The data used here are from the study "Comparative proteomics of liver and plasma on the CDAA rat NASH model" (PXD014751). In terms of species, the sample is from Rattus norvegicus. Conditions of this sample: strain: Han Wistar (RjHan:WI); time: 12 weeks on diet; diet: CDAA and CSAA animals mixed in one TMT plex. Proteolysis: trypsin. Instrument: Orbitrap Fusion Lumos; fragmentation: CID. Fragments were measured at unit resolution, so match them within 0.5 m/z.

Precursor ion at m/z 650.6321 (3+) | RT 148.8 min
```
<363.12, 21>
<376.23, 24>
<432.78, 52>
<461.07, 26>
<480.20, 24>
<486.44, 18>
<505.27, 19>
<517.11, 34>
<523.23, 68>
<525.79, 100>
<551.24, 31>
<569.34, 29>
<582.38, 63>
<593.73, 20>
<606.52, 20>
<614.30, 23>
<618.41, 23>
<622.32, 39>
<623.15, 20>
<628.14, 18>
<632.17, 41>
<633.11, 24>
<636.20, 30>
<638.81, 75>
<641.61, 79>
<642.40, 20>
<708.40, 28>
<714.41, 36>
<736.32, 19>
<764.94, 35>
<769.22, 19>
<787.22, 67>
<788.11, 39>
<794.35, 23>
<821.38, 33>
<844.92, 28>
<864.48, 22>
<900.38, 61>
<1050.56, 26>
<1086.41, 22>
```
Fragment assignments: 363.12 -> y3; 523.23 -> y4; 636.20 -> y5; 787.22 -> y6; 900.38 -> y7; 1086.41 -> y9; 551.24 -> b3; 622.32 -> b4; 736.32 -> b5; 864.48 -> b6; 461.07 -> b7²⁺; 1050.56 -> b8; 525.79 -> b8²⁺; 582.38 -> b9²⁺; 714.41 -> b11²⁺; 794.35 -> b12²⁺; 844.92 -> b13²⁺; 505.27 -> y4-H2O; 769.22 -> y6-H2O; 376.23 -> a2; 708.40 -> a5; 623.15 -> b4 M+1; 788.11 -> y6 M+1
Proposed sequence: [TMT6plex]-SSFANQGEIC[Trioxidation]LC[Carbamidomethyl]TSR
Estimated confidence: 90%
Other possibilities: none close
Molecular formula: C75[13C]4H129N22[15N]O30S2
Calculated monoisotopic mass: 1948.8822 Da
Explained intensity: 59%
Observed mass: 1948.874 Da
Stretches of unproven order: S1-F3, S14-R15